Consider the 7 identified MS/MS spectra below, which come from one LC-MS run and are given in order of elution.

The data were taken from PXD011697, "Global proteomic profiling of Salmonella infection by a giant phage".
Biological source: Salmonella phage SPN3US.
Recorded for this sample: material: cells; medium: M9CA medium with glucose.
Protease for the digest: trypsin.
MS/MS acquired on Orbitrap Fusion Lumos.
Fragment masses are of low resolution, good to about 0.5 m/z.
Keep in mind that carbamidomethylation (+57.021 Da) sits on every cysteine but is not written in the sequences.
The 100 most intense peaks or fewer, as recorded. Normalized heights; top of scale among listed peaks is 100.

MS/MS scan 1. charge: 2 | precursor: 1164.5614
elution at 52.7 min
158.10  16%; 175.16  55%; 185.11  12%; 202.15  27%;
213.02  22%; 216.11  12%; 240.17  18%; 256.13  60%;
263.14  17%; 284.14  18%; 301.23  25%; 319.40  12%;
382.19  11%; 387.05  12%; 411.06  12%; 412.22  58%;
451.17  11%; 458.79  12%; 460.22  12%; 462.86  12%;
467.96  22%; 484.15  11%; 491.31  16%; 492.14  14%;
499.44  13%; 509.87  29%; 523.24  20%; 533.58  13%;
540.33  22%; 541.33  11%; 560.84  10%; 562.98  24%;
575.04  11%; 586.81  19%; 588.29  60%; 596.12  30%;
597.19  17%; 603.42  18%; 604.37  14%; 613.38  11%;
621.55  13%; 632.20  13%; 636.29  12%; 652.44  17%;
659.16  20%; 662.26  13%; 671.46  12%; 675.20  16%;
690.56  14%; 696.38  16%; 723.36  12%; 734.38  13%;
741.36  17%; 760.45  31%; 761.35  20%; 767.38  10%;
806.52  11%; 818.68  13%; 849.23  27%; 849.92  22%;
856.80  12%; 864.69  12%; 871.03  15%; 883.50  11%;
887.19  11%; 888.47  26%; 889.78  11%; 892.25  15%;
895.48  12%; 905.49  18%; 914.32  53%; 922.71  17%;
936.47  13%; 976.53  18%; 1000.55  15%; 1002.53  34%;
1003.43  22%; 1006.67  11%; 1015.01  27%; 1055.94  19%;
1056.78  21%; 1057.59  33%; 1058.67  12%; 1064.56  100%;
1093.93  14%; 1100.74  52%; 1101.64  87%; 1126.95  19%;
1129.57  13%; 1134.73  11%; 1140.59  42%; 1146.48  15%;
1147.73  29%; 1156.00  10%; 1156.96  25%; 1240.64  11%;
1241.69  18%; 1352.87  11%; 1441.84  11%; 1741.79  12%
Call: SNPWQQFAETHNKGDRVEGK
Confidence: very strong, 99%
Could also be: -
Precursor neutral mass: 2327.108 Da
Residues whose order the peaks leave open: S1-N2, P3-W4, F7-E9, T10-H11, N12-K13, G14-D15, R16-K20
Labelled peaks:
ion	m/z
b2-17	185.11
b2	202.15
y5	588.29
b5	613.38
b6-18	723.36
b6	741.36
y7	760.45
b7 or y8	888.47
y16^2+	922.71
y9	1002.53
y9 iso1	1003.43
y11	1240.64

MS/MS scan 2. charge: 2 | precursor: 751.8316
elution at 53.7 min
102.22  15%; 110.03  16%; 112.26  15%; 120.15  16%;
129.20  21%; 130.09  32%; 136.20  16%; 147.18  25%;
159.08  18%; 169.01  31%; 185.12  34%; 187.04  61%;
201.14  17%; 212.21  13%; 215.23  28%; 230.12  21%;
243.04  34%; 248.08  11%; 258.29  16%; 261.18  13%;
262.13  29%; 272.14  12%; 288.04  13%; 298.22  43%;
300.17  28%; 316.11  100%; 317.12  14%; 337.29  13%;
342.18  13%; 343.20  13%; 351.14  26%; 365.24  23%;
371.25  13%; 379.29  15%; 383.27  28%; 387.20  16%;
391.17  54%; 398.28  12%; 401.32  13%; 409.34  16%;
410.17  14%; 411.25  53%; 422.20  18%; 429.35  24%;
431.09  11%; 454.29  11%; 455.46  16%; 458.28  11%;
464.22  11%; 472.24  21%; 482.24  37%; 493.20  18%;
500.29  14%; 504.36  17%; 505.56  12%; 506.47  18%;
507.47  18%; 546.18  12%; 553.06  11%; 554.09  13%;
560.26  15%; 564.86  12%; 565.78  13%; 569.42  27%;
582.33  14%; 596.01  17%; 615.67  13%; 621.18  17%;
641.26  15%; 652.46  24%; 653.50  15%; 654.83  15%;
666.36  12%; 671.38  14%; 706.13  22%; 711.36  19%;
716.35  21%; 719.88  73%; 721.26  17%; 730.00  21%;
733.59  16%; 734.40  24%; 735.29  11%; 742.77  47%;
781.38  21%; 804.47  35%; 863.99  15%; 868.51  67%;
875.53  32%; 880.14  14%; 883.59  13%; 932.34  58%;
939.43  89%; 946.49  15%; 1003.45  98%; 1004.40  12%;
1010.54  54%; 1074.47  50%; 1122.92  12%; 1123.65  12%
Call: EGELAASEFM(ox)AGM(ox)K
Confidence: very strong, 99%
Could also be: -
Precursor neutral mass: 1501.649 Da
Residues whose order the peaks leave open: E1-G2, S7-E8, F9-M10, G12-M13
Labelled peaks:
ion	m/z
F immonium	120.15
y1-17	130.09
y1	147.18
a2	159.08
b2-18	169.01
b2	187.04
a3	288.04
b3	316.11
y3	351.14
b4-18	411.25
y4	422.20
b4	429.35
a5	472.24
b5-18	482.24
b5	500.29
y6	716.35
p-18^2+	742.77
y8	932.34
y9	1003.45
y9 iso1	1004.40
y10	1074.47

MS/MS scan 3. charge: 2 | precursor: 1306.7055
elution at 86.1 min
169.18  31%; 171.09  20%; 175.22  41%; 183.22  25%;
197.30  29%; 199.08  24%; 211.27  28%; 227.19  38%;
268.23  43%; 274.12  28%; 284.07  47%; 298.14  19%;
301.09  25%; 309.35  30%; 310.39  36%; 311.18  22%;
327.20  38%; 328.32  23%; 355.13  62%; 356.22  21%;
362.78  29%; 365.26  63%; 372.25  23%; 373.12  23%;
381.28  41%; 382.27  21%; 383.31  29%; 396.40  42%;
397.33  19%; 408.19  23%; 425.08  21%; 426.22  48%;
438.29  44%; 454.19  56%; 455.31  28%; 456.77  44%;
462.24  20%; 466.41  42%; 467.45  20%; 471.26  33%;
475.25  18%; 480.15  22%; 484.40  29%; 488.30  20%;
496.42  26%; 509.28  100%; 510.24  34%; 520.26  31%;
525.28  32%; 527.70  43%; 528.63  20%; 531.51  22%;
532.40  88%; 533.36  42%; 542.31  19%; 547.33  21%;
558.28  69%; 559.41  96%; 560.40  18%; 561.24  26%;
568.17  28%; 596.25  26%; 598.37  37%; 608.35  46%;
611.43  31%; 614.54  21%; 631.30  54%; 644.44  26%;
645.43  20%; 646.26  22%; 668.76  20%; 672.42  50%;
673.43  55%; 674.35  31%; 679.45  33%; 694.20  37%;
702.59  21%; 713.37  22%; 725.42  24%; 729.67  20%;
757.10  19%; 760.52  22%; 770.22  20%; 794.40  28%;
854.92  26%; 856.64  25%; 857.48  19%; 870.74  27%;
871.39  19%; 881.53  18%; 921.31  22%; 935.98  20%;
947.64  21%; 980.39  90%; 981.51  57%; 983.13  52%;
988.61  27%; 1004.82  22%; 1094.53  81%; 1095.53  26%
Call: LPVAQYPTIAPPAVTISATYPGADAK
Confidence: strong, 90%
Could also be: -
Precursor neutral mass: 2611.396 Da
Residues whose order the peaks leave open: L1-P2, V3-A4, P7-I16, S17-Y20, P21-K26
Labelled peaks:
ion	m/z
a2	183.22
b2	211.27
b4	381.28
b5	509.28
b5 iso1	510.24
y6	558.28
a6	644.44
b6	672.42
y10	980.39
y10 iso1	981.51

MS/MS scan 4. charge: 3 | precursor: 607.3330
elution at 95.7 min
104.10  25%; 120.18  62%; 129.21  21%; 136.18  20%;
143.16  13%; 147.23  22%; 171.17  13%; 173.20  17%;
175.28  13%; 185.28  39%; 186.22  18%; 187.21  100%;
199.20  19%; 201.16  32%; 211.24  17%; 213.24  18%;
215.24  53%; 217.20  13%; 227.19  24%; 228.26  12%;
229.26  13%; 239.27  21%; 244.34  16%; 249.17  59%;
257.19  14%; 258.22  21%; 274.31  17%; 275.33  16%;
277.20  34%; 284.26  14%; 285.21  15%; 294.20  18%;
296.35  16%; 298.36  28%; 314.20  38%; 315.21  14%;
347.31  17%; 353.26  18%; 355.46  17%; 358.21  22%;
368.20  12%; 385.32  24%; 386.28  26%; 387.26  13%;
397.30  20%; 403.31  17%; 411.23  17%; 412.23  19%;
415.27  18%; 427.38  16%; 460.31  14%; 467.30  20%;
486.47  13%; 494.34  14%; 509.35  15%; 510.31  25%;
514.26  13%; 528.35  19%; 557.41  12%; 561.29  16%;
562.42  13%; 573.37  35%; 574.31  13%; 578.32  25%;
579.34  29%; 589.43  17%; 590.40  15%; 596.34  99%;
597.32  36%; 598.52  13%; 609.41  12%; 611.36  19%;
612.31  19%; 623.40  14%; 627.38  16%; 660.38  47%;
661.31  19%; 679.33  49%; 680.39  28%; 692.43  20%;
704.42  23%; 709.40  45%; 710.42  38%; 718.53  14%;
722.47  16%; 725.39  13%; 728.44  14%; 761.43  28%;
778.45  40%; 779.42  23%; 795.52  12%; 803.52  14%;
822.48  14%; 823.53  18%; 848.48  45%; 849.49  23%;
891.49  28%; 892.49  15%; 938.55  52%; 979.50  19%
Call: TLAELVTLMSTSGIQQK
Confidence: very strong, 99%
Could also be: -
Protein: YomR (SPN3US_0168, G5DER1)
Species: Salmonella phage
Precursor neutral mass: 1818.977 Da
Residues whose order the peaks leave open: T1-L2, A3-E4, G13-I14
Labelled peaks:
ion	m/z
M immonium	104.10
y1	147.23
a2	187.21
b2	215.24
y2-18	257.19
y3-17	386.28
y3	403.31
b4	415.27
b5-18	510.31
b5	528.35
y5	573.37
y5 iso1	574.31
b6-18	609.41
b6	627.38
y6	660.38
y6 iso1	661.31
b14^2+	709.40
b7	728.44
y7	761.43
y15^2+	803.52
b8-18	823.53
y8	848.48
y8 iso1	849.49
y9	979.50

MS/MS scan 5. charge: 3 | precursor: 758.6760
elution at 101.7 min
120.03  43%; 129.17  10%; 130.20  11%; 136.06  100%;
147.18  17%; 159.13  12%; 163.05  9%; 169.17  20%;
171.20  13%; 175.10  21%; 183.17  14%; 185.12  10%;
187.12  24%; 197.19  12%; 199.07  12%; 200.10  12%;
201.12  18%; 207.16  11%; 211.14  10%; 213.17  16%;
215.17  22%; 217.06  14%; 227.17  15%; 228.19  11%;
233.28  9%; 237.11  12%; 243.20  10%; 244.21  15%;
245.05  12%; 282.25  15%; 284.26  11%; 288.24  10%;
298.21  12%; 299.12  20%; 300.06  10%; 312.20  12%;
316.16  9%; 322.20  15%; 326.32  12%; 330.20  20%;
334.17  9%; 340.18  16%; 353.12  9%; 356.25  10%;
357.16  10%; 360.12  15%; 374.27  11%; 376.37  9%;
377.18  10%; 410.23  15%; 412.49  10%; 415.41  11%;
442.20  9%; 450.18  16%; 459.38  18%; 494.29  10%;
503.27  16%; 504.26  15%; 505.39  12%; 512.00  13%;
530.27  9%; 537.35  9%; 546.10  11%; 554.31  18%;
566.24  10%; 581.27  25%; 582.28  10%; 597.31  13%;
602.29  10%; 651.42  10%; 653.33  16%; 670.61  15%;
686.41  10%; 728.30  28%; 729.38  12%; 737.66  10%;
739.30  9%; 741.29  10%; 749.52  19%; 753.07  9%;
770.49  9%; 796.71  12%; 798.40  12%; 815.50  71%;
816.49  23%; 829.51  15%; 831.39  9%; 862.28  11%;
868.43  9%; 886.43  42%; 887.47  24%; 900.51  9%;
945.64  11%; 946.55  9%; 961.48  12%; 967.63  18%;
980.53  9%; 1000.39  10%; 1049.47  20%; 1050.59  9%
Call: VDDEPLEYYTYASFMQFR
Confidence: very strong, 99%
Could also be: -
Protein: Uncharacterized protein (SPN3US_0031, G5DEC4)
Species: Salmonella phage
Precursor neutral mass: 2273.006 Da
Residues whose order the peaks leave open: V1-D2, E4-E7, Y9-T10
Labelled peaks:
ion	m/z
F immonium	120.03
Y immonium	136.06
y1	175.10
a2	187.12
b2	215.17
y2	322.20
b3	330.20
y3	450.18
y4	581.27
y4 iso1	582.28
y5	728.30
y5 iso1	729.38
b7	798.40
y6	815.50
y6 iso1	816.49
y7	886.43
y7 iso1	887.47
b8	961.48
y8	1049.47

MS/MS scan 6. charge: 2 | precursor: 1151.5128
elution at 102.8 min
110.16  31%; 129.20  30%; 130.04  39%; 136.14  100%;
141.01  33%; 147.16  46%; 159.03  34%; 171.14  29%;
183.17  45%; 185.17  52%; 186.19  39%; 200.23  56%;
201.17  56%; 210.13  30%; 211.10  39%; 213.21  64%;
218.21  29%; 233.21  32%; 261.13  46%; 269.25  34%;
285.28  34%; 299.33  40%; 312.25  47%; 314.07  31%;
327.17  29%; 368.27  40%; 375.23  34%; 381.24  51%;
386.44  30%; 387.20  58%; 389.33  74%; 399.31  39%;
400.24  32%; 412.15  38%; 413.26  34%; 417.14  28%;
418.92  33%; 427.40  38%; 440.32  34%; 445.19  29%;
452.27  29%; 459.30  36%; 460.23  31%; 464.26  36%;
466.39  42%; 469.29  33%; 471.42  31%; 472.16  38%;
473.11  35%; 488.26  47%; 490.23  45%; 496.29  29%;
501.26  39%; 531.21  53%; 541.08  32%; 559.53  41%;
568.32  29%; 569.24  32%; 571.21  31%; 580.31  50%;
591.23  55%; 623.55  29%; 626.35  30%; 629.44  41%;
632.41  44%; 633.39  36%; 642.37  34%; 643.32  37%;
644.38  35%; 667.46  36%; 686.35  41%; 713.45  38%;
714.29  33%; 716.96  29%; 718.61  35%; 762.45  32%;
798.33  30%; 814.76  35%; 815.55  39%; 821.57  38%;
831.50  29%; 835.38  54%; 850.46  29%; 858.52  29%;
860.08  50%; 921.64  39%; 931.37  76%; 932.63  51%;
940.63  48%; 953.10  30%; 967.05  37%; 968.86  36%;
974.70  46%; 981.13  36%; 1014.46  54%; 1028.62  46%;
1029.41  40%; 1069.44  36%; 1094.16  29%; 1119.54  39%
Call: AEGQADAAMEDGDTLIFMNFR
Confidence: strong, 90%
Could also be: -
Precursor neutral mass: 2301.011 Da
Residues whose order the peaks leave open: A1-E2, G3-Q4, A5-A7, A8-T14, L15-R21
Labelled peaks:
ion	m/z
b2	201.17
b4	386.44
b7	643.32
y7	940.63

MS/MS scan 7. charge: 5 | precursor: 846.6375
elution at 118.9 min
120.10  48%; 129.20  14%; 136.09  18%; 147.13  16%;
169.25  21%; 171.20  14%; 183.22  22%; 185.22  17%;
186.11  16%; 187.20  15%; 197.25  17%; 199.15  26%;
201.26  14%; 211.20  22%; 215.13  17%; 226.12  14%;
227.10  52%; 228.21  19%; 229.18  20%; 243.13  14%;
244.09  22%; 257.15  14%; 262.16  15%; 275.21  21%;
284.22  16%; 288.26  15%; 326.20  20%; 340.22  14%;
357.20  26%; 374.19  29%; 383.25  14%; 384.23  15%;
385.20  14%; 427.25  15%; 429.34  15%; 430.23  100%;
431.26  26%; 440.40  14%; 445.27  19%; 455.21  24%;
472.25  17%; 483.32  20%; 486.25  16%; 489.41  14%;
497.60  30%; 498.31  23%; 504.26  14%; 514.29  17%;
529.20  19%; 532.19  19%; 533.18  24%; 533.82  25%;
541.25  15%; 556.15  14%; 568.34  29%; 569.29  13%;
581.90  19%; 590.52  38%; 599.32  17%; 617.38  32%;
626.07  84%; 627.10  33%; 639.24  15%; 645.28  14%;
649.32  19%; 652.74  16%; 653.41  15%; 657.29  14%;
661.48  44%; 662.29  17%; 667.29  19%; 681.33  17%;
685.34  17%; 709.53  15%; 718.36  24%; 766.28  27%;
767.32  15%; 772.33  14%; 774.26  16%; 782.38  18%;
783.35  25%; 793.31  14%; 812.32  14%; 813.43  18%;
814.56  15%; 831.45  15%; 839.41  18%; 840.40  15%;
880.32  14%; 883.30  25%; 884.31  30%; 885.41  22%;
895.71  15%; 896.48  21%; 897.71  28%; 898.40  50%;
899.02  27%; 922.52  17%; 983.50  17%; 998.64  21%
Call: HHQTYVNNANAALENLPEFASLPVEELITKLDQVPADK
Confidence: very strong, 99%
Could also be: -
Precursor neutral mass: 4228.151 Da
Residues whose order the peaks leave open: Q3-T4, A9-N10, L13-L22, P23-L31, P35-A36
Labelled peaks:
ion	m/z
F immonium	120.10
Y immonium	136.09
y1	147.13
b2-18	257.15
y2	262.16
b2	275.21
y4	430.23
y4 iso1	431.26
b4-18	486.25
b8^2+	497.60
b4	504.26
y5	529.20
b10^2+	590.52
b11^2+	626.07
b5-18	649.32
y6	657.29
b12^2+	661.48
b5	667.29
b6	766.28
b6 iso1	767.32
y7	772.33
b7	880.32
y16^2+	898.40